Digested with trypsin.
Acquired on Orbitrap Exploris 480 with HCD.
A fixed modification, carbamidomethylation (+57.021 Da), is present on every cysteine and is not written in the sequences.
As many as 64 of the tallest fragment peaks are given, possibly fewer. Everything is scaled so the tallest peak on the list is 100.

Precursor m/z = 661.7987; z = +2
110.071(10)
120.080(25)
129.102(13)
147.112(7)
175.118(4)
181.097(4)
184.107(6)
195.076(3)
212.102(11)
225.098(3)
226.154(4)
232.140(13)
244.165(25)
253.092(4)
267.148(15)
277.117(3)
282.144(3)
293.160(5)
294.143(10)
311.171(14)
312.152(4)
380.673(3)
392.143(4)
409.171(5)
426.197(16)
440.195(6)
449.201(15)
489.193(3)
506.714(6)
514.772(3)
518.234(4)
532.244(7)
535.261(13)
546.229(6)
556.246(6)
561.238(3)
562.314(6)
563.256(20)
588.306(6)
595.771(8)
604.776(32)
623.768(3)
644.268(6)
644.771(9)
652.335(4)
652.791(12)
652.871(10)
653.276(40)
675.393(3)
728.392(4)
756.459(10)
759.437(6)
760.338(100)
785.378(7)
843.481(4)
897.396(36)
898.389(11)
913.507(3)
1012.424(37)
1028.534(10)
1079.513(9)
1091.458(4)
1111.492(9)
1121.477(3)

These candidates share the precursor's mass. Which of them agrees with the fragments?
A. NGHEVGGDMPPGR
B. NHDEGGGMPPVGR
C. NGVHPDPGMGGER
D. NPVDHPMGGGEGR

D, namely NPVDHPMGGGEGR.

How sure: secure, 99%
Identified fragments: y(8) 760.34; y(10) 1012.42; y(9) 897.40; y(12)²⁺ 604.78; b(5) 563.26; b(4) 426.20; y(9)²⁺ 449.20; b(3) 311.17; y(2) 232.14; a(5) 535.26; parent-H2O²⁺ 652.79; b(2) 212.10; imm H 110.07; b(3)-NH3 294.14; y(11) 1111.49; y(12)-H2O²⁺ 595.77; y(6) 532.24; y(11)²⁺ 556.25; a(2) 184.11; b(11)²⁺ 546.23; y(9)-H2O²⁺ 440.20; y(10)²⁺ 506.71; b(3)-H2O 293.16; b(4)-NH3 409.17; b(11) 1091.46; int(DH) 253.09; int(PVD) 312.15; y(1) 175.12; y(8)²⁺ 380.67; b(2)-NH3 195.08; int(DH-CO) 225.10